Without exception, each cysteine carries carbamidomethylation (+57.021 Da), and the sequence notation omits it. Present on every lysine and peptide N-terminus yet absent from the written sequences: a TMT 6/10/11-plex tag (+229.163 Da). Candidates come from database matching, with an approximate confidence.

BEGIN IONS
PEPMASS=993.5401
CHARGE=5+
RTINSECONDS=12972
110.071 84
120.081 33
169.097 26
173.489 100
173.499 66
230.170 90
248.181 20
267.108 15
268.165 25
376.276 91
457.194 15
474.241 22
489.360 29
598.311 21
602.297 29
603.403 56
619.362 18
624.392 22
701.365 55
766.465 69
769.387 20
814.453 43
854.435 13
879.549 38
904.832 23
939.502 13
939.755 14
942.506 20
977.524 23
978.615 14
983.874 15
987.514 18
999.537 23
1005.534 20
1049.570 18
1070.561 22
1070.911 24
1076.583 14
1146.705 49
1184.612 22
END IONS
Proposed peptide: EDQVLQQNPPKFDKIEDM[Oxidation]AM[Oxidation]LTFLHEPAVLYNLK
Certainty: confident
Mods: oxidation on M18 and oxidation on M20; Elemental formula: C214[13C]16H364N48[15N]4O64S2; Mass error: -0.9 ppm; Share of listed intensity explained: 68%; Bonds covered: 17 of 33; Order not fixed by the main ion series: E1-D2, P9-D13, K14-D17, M18-A19, M20-E26, P27-A28
Annotation: 110.071: immonium H | 120.081: immonium F | 169.097: int PA | 230.170: tag ion | 267.108: int HE | 268.165: int PAV | 376.276: y1 | 474.241: b2 | 489.360: y2 | 602.297: b3 | 603.403: y3 | 701.365: b4 | 766.465: y4 | 814.453: b5 | 879.549: y5 | 904.832: b17^3 | 942.506: b6 | 977.524: b19^3 | 978.615: y6 | 999.537: b13^2 | 1070.561: b7 | 1146.705: y8 | 1184.612: b8

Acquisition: The sample is from Sus scrofa domesticus. The sample: strain: Large White; material: myocardial tissue. Peptides were generated by digestion with trypsin. Instrument: Orbitrap Fusion (fragmentation by HCD).